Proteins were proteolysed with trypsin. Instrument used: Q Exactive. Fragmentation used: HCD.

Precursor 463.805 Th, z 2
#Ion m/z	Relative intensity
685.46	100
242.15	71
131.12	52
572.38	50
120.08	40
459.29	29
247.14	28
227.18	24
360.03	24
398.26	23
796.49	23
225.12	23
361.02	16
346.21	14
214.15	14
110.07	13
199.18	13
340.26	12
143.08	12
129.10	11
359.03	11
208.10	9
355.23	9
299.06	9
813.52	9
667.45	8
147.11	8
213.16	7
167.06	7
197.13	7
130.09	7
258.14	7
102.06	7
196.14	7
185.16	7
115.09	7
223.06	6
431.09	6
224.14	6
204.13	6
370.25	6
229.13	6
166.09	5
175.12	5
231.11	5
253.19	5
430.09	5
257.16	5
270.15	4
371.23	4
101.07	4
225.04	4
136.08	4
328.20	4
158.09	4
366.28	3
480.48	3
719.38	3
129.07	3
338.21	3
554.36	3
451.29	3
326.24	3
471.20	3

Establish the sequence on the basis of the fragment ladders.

The 2+ precursor at m/z 463.805 corresponds to a neutral mass of 925.595 Da.

Stepping through the y ions from the C-terminus, beginning from water plus a proton (19.018):
y1 147.11: +128.09 = K
y3 346.21: +199.10 = a gap that fits A + Q (order open)
y4 459.29: +113.08 = L/I
y5 572.38: +113.09 = L/I
y7 813.52: +241.14 = a gap that fits L/I + Q (order open)
Subtract the last y ion from the whole peptide (MH+): 113.08 = L/I

b ladder, read from the N-terminal end, beginning with a proton (1.007):
b2 227.18: +226.17 = maybe L/I + L/I
b3 355.23: +128.05 = Q

The complement of y 813.52 lies 113.09 from b 227.18: L/I

Reading, N- to C-terminus: LLQLL(199.10 Da)K (unresolved stretches are given as masses). Leu and Ile weigh the same, so both are written L.

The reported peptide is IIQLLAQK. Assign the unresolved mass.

- AQ: calculated 199.096, observed 199.10
The whole peptide comes to 925.596 Da, against 925.595 measured.

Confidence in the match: near certain, 99%
Fragment ions:
147.11 → y(1)
346.21 → y(3)
459.29 → y(4)
572.38 → y(5)
813.52 → y(7)
227.18 → b(2)
355.23 → b(3)
129.10 → y(1)-18
130.09 → y(1)-17
257.16 → y(2)-18
258.14 → y(2)-17
328.20 → y(3)-18
796.49 → y(7)-17
338.21 → b(3)-17
451.29 → b(4)-17
199.18 → a(2)
101.07 → Q immonium